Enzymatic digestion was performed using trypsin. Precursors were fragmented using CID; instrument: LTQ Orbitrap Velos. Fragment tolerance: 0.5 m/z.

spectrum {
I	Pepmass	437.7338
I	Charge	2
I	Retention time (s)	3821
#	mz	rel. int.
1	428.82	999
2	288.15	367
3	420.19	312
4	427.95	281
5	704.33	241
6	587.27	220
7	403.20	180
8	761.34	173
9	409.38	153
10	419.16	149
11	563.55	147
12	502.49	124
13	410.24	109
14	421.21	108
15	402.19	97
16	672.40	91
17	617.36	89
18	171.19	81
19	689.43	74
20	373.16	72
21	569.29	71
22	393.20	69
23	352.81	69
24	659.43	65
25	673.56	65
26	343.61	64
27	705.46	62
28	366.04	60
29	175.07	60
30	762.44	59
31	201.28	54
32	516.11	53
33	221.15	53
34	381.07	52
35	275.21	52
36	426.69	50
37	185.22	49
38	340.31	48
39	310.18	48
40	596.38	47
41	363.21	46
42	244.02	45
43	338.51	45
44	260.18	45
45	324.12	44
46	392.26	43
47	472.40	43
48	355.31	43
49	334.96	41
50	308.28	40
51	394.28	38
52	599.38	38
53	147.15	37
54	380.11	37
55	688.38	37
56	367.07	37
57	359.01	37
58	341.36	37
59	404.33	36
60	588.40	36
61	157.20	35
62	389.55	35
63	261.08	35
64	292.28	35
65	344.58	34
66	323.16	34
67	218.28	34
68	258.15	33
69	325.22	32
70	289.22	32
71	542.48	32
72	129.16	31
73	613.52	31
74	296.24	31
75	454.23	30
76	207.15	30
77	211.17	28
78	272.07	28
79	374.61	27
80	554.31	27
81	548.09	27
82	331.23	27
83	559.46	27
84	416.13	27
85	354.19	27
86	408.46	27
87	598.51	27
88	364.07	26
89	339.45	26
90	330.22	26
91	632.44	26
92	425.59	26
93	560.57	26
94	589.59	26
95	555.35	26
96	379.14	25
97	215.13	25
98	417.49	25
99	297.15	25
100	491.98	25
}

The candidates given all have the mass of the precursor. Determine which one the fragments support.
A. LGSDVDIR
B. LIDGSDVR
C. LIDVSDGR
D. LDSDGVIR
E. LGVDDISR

Best fit: A

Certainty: almost certain
Interpreted peaks:
precursor-H2O^2+	428.82
y2	288.15
y6	704.33
b6	587.27
y3	403.20
y7	761.34
y5	617.36
b2	171.19
b4	373.16
b6-H2O	569.29
y6 iso1	705.46
y1	175.07
y7 iso1	762.44
y3 iso1	404.33
b6 iso1	588.40
b3	258.15
b5-H2O	454.23